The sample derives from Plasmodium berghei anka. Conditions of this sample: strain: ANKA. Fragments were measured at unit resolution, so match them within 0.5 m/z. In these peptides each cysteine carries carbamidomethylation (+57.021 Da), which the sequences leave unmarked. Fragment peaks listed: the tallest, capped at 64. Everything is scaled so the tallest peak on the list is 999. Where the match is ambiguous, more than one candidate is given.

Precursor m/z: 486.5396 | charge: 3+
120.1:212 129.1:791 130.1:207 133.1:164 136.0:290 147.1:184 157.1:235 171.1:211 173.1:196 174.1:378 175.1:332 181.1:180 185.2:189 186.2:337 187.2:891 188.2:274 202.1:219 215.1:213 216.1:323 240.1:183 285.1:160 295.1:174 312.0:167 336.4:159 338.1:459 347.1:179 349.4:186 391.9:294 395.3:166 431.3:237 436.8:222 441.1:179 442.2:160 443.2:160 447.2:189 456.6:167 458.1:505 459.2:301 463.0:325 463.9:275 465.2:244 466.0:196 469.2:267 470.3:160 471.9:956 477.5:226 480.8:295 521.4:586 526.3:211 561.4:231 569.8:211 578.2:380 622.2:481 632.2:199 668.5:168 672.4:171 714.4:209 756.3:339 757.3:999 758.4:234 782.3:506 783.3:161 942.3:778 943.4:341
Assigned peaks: 175.1 [y1 +R], 338.1 [y2 +Y], 622.2 [y4 +HF], 782.3 [y5 +C], 391.9 [y5++], 942.3 [y6 +C], 471.9 [y6++], 521.4 [y7++ +V], 578.2 [y8++ +N], 672.4 [y10++ +ST], 202.1 [b2 +NS], 157.1 [y1-H2O], 285.1 [b3-H2O], 174.1 [a2], 480.8 [precursor-H2O+++], 120.1 [imm F], 136.0 [imm Y], 783.3 [y5 13C], 943.4 [y6 13C]
Peptide matches: {"NSTNVCCHFYR": "confident"}
Mass error: -0.4 ppm; Matched intensity: 38%; Order not fixed by the main ion series: H8-F9